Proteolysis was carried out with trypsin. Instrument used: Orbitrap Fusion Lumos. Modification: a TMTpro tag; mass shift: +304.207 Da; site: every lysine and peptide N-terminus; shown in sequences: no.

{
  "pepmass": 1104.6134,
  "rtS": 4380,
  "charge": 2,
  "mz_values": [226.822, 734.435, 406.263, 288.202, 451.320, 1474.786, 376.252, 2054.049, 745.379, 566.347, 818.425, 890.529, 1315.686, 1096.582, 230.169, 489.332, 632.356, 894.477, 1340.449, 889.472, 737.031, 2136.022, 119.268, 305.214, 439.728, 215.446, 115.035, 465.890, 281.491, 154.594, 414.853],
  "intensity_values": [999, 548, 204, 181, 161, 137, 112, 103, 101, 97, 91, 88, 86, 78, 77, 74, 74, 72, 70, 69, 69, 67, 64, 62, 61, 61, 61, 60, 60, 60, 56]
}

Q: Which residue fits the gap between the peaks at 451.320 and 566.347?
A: Here the gap is 115.027, a match for aspartate (D) with its residue mass of 115.027.

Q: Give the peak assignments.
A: [(734.435, "y4"), (406.263, "b1"), (451.320, "y1"), (1474.786, "b11"), (566.347, "y2"), (890.529, "y6"), (632.356, "b3"), (889.472, "b5"), (305.214, "intact tag")]

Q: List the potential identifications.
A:
* TPEWASQITGVPADK 0.99

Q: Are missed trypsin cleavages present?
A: Zero missed sites.

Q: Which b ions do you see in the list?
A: b1, b3, b5 and b11.

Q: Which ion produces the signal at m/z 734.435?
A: The ion y4 gives the peak at m/z 734.435; it corresponds to the last 4 residues (PADK), charge 1+.